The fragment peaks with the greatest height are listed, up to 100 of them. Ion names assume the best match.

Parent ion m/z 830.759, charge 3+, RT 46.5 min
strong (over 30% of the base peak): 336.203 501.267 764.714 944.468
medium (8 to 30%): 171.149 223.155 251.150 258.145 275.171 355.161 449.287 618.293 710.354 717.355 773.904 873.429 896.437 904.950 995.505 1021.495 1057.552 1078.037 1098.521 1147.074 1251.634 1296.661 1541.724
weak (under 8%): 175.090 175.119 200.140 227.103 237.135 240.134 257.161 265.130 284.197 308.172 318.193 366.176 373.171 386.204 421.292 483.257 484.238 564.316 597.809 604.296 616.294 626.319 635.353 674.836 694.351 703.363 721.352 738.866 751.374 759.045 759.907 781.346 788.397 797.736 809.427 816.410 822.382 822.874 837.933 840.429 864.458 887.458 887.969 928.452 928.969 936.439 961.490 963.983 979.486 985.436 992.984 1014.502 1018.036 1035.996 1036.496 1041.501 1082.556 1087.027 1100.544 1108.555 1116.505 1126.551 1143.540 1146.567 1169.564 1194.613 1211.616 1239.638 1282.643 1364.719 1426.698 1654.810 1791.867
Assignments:
- 275.171: y2
- 501.267: y4
- 616.294: y5
- 816.410: y7
- 873.429: y8
- 944.468: y9
- 1057.552: y10
- 1194.613: y11
- 597.809: y11++
- 1251.634: y12
- 626.319: y12++
- 1364.719: y13
- 963.983: y18++
- 1021.495: y19++
- 1078.037: y20++
- 1146.567: y21++
- 764.714: y21+++
- 797.736: y22+++
- 336.203: b3
- 449.287: b4
- 564.316: b5
- 635.353: b6
- 979.486: b9
- 1126.551: b10
- 1239.638: b11
- 1296.661: b12
- 773.904: b14++
- 809.427: b15++
- 837.933: b16++
- 995.505: b19++
- 1108.555: b21++
- 257.161: y2-H2O
- 258.145: y2-NH3
- 386.204: y3-H2O
- 483.257: y4-H2O
- 484.238: y4-NH3
- 318.193: b3-H2O
- 171.149: a2
- 421.292: a4
- 223.155: internal HI-CO
- 227.103: internal PE
- 237.135: internal VH
- 251.150: internal HI
- 308.172: internal LGH
- 355.161: internal PEQ
- 366.176: internal HID
- 373.171: internal GVTD
- 1147.074: y21++ iso1
Proposed sequence: VVHIDASEQFLGHLAGVTDPEQK
ID confidence: 0.99
Also possible: n/a
PTMs: none
Intensity explained: 68%
Bond coverage: 17 of 22

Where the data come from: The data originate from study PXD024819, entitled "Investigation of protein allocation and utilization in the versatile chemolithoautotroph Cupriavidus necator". The origin of the sample is Cupriavidus necator H16. Experimental condition: strain: H16 (DSM 428); genome: GCA_000009285.2; material: whole cells; setting: chemostat steady state; medium: minimal medium, ammonium limitation (fructose carbon source); dilution rate: 0.25 per hour. The proteins had been digested by trypsin. Instrument: Q Exactive HF (fragmentation by HCD).